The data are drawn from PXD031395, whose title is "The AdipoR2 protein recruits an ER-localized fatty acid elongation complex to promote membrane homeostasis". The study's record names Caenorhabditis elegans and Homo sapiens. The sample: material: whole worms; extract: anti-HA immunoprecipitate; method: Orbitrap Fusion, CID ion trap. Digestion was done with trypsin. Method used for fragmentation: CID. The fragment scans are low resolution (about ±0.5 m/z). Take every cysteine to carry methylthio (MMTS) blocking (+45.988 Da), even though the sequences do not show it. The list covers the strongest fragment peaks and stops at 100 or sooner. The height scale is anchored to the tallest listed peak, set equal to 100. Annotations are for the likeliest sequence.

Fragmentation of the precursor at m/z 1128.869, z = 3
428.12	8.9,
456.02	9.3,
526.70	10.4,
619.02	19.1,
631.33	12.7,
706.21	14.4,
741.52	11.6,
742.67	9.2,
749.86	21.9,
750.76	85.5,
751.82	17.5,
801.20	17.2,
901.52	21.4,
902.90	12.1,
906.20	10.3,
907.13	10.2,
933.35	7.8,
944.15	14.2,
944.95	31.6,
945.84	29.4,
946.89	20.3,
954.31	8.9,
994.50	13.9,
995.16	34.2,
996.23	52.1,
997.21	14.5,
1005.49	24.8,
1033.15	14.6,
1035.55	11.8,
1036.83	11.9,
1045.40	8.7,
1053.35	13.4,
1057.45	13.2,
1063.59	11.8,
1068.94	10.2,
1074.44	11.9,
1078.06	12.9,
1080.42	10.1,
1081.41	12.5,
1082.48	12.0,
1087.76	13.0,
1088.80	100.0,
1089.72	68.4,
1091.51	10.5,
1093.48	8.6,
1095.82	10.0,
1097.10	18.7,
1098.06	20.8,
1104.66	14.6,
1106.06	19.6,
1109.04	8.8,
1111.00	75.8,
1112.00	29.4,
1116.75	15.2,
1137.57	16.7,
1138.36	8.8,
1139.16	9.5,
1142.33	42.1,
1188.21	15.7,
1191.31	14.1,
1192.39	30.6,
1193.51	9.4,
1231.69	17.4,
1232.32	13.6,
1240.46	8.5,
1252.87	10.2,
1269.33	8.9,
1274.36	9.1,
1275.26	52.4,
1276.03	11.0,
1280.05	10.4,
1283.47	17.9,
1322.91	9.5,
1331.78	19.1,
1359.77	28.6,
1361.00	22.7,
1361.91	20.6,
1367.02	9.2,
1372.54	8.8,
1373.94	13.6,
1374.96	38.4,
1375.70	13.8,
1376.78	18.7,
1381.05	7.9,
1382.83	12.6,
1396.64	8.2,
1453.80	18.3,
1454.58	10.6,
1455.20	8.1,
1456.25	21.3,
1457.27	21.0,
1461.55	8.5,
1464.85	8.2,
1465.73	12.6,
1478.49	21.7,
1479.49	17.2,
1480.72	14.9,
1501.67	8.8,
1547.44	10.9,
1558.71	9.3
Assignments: y6 = 631.33, y10 = 1053.35, y14^2 = 750.76, y19^2 = 996.23, y20^2 = 1045.40, y21^2 = 1088.80, y23^2 = 1188.21, y24^2 = 1231.69, y25^2 = 1275.26, y26^2 = 1331.78, y27^2 = 1374.96, y10-H2O = 1035.55, b11-H2O = 1091.51, b14-H2O = 1376.78
ID: QSSGLYSLSSVVSVTSSSQ(deam)PVTCN(deam)VAHPATNTK, probability 80% / Q(deam)SSGLYSLSSVVSVTSSSQ(deam)PVTCNVAHPATNTK, probability 5%
Same sequence; the site is what is uncertain.
Neutral mass: 3383.585 Da